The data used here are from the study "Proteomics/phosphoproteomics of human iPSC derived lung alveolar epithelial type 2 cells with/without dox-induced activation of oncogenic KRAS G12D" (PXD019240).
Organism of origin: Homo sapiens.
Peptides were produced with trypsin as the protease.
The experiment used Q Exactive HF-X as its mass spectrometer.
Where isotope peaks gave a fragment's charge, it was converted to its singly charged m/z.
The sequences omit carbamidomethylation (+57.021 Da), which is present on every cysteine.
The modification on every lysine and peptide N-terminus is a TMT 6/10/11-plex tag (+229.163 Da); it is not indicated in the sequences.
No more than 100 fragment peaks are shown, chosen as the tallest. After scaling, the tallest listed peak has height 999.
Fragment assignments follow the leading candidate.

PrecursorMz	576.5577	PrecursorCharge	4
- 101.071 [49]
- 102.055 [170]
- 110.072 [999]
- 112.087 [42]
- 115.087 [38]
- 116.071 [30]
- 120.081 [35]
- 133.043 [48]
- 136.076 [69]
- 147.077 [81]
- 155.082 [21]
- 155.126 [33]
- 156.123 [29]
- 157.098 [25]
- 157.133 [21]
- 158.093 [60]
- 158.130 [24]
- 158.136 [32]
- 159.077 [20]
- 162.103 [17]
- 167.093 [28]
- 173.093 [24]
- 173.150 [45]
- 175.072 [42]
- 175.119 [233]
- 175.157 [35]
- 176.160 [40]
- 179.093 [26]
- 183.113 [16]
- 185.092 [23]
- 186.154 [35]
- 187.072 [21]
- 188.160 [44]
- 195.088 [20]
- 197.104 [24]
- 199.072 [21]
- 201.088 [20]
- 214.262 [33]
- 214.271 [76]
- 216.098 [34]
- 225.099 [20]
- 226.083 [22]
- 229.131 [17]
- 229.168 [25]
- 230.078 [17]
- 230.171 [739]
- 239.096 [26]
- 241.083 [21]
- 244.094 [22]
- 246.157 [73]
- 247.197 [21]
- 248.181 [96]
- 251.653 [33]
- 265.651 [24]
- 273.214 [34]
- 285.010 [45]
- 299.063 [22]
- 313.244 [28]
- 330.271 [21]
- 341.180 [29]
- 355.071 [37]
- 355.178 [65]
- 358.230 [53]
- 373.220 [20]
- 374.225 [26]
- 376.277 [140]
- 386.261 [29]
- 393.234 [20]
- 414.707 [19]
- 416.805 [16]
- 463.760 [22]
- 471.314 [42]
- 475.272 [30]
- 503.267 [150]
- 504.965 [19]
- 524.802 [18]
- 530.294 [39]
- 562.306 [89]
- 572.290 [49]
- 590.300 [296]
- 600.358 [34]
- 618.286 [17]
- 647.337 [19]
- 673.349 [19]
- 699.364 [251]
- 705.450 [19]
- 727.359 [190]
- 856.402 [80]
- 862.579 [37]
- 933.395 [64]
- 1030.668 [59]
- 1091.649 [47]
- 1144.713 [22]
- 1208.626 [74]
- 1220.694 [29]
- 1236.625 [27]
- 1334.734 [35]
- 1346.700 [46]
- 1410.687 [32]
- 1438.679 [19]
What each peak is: immonium H 110.072 | intact tag 230.171 | b(4) 590.300 | a(5) 699.364 | b(5) 727.359 | immonium E 102.055 | b(3) 503.267 | y(1) 376.277 | a(4) 562.306 | b(6) 856.402 | b(5)-H2O++ 355.178 | y(6) 1091.649 | y(3) 862.579 | y(8) 1334.734 | a(3) 475.272 | y(7) 1220.694 | b(2) 374.225 | internal EGG 244.094 | internal EGG-H2O 226.083 | internal GGD 230.078
Best match: GSESHELNEGGDEKK
Est. probability: 99%
Mods: only the fixed ones | Calculated monoisotopic mass: 2302.2010 Da | Precursor error: +0.3 ppm | Matched intensity: 54% | Bonds covered: 10 of 14 | Taxon: Homo sapiens | Order taken from the database: G1-S2, G10-D12, E13-K14